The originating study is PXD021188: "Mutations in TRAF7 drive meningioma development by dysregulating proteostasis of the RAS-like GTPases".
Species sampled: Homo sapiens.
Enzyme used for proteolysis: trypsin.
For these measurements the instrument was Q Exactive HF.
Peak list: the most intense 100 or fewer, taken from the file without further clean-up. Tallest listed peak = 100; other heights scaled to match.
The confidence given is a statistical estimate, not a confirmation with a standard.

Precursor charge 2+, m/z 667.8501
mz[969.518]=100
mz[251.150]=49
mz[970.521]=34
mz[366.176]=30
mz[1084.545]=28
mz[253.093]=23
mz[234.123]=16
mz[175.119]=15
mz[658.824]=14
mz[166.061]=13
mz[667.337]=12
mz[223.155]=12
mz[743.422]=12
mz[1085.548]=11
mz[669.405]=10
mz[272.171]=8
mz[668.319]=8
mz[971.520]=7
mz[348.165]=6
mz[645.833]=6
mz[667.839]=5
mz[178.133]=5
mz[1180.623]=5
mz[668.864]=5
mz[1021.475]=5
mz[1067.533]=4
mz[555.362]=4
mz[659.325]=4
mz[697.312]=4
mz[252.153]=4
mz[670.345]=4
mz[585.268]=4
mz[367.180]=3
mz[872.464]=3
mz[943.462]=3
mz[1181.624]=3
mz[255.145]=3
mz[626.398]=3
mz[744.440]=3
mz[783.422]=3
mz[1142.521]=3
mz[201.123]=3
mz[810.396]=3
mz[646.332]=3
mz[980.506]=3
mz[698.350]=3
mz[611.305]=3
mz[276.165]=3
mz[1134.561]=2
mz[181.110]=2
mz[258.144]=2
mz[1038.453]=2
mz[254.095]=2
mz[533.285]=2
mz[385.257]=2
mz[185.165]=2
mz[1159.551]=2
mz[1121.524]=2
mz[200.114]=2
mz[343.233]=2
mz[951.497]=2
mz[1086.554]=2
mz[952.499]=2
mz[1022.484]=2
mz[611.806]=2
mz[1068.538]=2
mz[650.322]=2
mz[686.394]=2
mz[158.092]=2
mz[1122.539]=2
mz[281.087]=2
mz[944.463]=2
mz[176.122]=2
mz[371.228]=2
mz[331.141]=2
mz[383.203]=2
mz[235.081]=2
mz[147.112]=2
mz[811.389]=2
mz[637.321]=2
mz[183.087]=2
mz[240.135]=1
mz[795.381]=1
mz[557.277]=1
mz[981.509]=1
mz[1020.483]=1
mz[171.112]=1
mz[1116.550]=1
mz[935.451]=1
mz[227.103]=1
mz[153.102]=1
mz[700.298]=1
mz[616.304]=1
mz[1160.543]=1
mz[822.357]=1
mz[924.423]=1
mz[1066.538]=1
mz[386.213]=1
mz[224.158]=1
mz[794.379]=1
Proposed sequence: LHDPEGMGIIPR
Confidence: 0.99
Mods: none
Chemical formula: C58H95N17O17S
Monoisotopic mass: 1333.6813 Da
Bond coverage: 10 of 11
From protein: Kinesin-1 heavy chain (KIF5B, P33176)
Location: 99-110
Organism: Homo sapiens
Stretches of unproven order: G8-I9
Ions assigned: y1-NH3 158.092; int. GI 171.112; y1 175.119; y1+i 176.122; a2 223.155; a2+i 224.158; int. PE 227.103; b2 251.150; b2+i 252.153; int. HD 253.093; int. HD+i 254.095; y2-NH3 255.145; y2 272.171; b3-H2O 348.165; b3 366.176; b3+i 367.180; y3 385.257; y5 555.362; int. PEGMGI 585.268; y11^2 611.305; y11^2+i 611.806; y6 686.394; y7 743.422; y8 872.464; y9 969.518; y9+i 970.521; y9+2i 971.520; y10-H2O 1066.538; y10 1084.545; y10+i 1085.548; y10+2i 1086.554